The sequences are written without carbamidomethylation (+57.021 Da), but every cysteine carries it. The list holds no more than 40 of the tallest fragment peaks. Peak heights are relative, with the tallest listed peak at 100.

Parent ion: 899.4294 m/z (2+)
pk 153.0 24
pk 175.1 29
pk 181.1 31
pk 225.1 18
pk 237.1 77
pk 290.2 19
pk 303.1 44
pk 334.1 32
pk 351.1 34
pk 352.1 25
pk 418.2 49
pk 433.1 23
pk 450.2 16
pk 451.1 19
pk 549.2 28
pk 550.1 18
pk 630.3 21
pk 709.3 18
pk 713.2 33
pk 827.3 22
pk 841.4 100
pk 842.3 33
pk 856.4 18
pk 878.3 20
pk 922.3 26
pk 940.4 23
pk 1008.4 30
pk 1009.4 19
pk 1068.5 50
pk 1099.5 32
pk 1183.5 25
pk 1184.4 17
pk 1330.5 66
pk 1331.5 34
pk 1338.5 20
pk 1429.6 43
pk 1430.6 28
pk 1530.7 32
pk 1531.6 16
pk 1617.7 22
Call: [+43.0058]-HSTVFDNLPNPDDRK, probability 0.90
Mods: carbamylation on the N-terminus
Calculated monoisotopic mass: 1796.8442 Da
Mass error: +0.0 ppm
Measured neutral mass: 1796.844 Da
Annotated peaks:
pk 153.0 24 [a1]
pk 175.1 29 [?]
pk 181.1 31 [b1]
pk 225.1 18 [?]
pk 237.1 77 [?]
pk 290.2 19 [?]
pk 303.1 44 [y2]
pk 334.1 32 [?]
pk 351.1 34 [b3-H2O]
pk 352.1 25 [?]
pk 418.2 49 [y3]
pk 433.1 23 [?]
pk 450.2 16 [b4-H2O]
pk 451.1 19 [b4-NH3]
pk 549.2 28 [?]
pk 550.1 18 [?]
pk 630.3 21 [y5]
pk 709.3 18 [?]
pk 713.2 33 [?]
pk 827.3 22 [b7-NH3]
pk 841.4 100 [y7]
pk 842.3 33 [y7 iso1]
pk 856.4 18 [?]
pk 878.3 20 [?]
pk 922.3 26 [?]
pk 940.4 23 [b8-NH3]
pk 1008.4 30 [?]
pk 1009.4 19 [?]
pk 1068.5 50 [y9]
pk 1099.5 32 [?]
pk 1183.5 25 [y10]
pk 1184.4 17 [y10 iso1]
pk 1330.5 66 [y11]
pk 1331.5 34 [y11 iso1]
pk 1338.5 20 [?]
pk 1429.6 43 [y12]
pk 1430.6 28 [y12 iso1]
pk 1530.7 32 [y13]
pk 1531.6 16 [y13 iso1]
pk 1617.7 22 [y14]

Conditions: The proteins had been digested by trypsin. The peptide ions were fragmented by HCD. Expect fragment mass errors of up to 0.5 m/z.